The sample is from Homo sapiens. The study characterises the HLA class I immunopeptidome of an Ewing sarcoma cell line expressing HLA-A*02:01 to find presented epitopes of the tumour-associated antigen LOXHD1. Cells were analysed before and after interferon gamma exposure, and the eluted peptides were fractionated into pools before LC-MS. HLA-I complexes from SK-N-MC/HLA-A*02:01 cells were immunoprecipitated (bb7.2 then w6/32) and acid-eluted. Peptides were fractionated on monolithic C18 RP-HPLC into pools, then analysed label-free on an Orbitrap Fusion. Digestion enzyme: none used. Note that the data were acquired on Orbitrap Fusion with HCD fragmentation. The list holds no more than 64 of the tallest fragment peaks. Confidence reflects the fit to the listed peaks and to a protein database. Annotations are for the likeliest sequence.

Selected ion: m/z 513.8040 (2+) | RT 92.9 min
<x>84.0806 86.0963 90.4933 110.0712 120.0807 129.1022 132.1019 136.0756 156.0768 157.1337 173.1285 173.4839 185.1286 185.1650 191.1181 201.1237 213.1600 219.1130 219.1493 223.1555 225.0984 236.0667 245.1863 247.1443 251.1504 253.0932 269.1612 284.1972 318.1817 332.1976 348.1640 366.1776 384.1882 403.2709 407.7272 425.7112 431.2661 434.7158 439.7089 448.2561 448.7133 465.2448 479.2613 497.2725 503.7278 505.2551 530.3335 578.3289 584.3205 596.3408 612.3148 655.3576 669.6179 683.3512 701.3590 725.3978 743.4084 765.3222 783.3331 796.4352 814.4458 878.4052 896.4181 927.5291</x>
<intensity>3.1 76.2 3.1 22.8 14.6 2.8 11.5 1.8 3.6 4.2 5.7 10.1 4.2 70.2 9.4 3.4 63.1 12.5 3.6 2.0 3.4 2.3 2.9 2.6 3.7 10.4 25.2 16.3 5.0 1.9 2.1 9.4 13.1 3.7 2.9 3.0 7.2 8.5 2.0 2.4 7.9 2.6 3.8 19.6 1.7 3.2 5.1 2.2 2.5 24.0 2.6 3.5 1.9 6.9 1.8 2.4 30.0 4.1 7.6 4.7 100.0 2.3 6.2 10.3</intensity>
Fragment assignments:
132.10,y1 +L
269.16,y2 +H
384.19,y3 +D
497.27,y4 +L
596.34,y5 +V
743.41,y6 +F
814.45,y7 +A
407.73,y7^2
927.53,y8 +L
213.16,b2 +VL
284.20,b3 +A
431.27,b4 +F
530.33,b5 +V
448.26,b8^2 +LDH
251.15,y2-18
366.18,y3-18
479.26,y4-18
578.33,y5-18
725.40,y6-18
796.44,y7-18
185.17,a2
403.27,a4
157.13,internal LA-28
185.13,internal LA
191.12,internal AF-28
219.11,internal AF
219.15,internal FV-28
225.10,internal DH-28
247.14,internal FV
253.09,internal DH
318.18,internal AFV
332.20,internal LAF
465.24,internal VLDH
86.10,imm L/I
110.07,imm H
120.08,imm F
Proposed peptide: VLAFVLDHL (99%)
Chemical formula: C50H79N11O12; Monoisotopic mass: 1025.5910 Da; Precursor error: +2.4 ppm; Intensity explained: 85%; Bonds covered: 8 of 8; Source protein: E3 ubiquitin-protein ligase HUWE1 (HUWE1, Q7Z6Z7); Species: Homo sapiens; Measured neutral mass: 1025.593 Da